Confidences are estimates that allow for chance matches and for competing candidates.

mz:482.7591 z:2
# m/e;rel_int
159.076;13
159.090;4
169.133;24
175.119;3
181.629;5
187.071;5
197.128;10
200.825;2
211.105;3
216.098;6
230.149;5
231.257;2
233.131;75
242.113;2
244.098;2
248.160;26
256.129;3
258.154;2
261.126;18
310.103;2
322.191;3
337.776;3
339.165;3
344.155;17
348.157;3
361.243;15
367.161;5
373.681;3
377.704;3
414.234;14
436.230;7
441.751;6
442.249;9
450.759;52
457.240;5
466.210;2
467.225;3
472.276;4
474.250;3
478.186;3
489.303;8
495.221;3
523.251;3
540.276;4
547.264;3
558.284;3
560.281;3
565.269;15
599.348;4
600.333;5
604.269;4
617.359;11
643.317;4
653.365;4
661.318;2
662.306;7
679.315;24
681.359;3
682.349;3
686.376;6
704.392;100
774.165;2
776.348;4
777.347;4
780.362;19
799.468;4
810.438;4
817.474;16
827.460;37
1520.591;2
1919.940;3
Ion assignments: 248.160: y2, 361.243: y3, 489.303: y4, 617.359: y5, 704.392: y6, 817.474: y7, 261.126: b2, 348.157: b3, 604.269: b5, 230.149: y2-H2O, 472.276: y4-NH3, 599.348: y5-H2O, 600.333: y5-NH3, 686.376: y6-H2O, 799.468: y7-H2O, 197.128: b2-CH4SO, 540.276: b5-CH4SO, 233.131: a2, 450.759: p-CH4SO++, 474.250: p-NH3++, 216.098: internal SQ, 344.155: internal SQQ, 457.240: internal LSQQ
Interpretation: M(ox)LSQQITK
Match confidence: 99%
Next best: none
Formula: C40H73N11O14S
Monoisotopic mass: 963.5059 Da
Mass error: -2.4 ppm
Share of listed intensity explained: 59%
Bond coverage: 6 of 7
Protein match: V-type proton ATPase subunit E (VMA4, P22203)
Location: 70-77
Neutral mass: 963.504 Da
Order taken from the database: T7-K8

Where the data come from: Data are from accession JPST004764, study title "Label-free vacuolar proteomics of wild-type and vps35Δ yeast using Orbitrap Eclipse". Species sampled: Saccharomyces cerevisiae. Sample details: strain: BY4741; material: isolated vacuoles; genotype: wild type; time: stationary phase. Digest: trypsin. The spectra come from Orbitrap Eclipse, and fragmentation was by HCD.